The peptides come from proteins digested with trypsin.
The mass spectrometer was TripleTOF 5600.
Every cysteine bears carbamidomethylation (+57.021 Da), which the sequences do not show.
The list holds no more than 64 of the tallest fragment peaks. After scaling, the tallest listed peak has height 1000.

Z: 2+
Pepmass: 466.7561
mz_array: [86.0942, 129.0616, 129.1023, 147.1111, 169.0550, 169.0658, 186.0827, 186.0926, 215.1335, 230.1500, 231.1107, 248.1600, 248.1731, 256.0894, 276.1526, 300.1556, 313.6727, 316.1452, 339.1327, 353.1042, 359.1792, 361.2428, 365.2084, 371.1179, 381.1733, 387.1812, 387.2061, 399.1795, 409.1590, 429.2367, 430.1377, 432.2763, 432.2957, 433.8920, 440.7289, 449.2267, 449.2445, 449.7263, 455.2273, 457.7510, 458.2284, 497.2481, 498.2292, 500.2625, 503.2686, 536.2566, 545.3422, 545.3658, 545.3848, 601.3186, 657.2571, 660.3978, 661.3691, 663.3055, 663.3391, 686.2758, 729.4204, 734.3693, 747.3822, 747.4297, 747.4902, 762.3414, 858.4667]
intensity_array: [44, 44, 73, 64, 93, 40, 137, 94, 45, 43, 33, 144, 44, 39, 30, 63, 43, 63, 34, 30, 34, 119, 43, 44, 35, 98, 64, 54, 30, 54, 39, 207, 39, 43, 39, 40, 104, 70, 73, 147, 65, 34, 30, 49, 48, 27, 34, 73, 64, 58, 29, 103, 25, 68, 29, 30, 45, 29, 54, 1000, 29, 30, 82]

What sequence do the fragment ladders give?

The precursor sits at m/z 466.7561 with charge 2+, so the neutral mass is 931.498 Da.

Stepping through the y ions from the C-terminus, beginning from water plus a proton (19.018):
y1 147.1111: +128.0933 = K
y2 248.1600: +101.0489 = T
y3 361.2428: +113.0828 = L/I
y4 432.2763: +71.0335 = A
y5 545.3658: +113.0895 = L/I
y6 660.3978: +115.0320 = D
y7 747.4297: +87.0319 = S
Intact peptide (MH+) less the final y ion: 185.08 = a mass that would fit A + N, or G + Q

Together the steps give [185.08]SDLALTK, with each open stretch written as its mass. L = Leu or Ile.

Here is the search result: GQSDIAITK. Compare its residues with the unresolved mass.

185.08: GQ, 185.080 by calculation
Calculated mass 931.497 Da; observed 931.498 Da.

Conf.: confident
Fragment assignments: {"747.4297": "y7", "432.2763": "y4", "457.7510": "parent-H2O^2", "248.1600": "y2", "361.2428": "y3", "660.3978": "y6", "858.4667": "y8-NH3", "545.3658": "y5", "129.1023": "y1-H2O", "147.1111": "y1", "300.1556": "int(DIA)", "429.2367": "y8-H2O^2", "729.4204": "y7-H2O", "86.0942": "Imm-L/I", "371.1179": "b4-NH3", "230.1500": "y2-H2O", "365.2084": "y7-H2O^2", "256.0894": "b3-NH3"}